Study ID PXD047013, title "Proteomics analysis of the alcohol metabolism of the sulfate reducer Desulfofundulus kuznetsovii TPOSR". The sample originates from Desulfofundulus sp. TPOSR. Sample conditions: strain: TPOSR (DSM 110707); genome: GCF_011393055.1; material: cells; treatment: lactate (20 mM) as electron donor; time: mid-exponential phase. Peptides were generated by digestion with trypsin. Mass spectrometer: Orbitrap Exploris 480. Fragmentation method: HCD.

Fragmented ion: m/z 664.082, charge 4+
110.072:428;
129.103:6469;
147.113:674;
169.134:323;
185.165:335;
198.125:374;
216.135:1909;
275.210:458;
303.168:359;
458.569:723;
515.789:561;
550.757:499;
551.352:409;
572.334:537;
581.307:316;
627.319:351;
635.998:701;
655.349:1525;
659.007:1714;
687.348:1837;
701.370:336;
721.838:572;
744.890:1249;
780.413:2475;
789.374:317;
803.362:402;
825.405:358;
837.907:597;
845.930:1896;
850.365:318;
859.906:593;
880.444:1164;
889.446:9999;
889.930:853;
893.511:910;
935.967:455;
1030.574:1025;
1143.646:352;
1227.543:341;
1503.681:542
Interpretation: AKEYM(ox)DKGELVPDDVVVGM(ox)VRDR (prob. 60%); or something unlisted (prob. 40%)
Explained peaks: 458.57: y12+++ | 581.31: y10++ | 655.35: y12-CH4SO++ | 687.35: y12++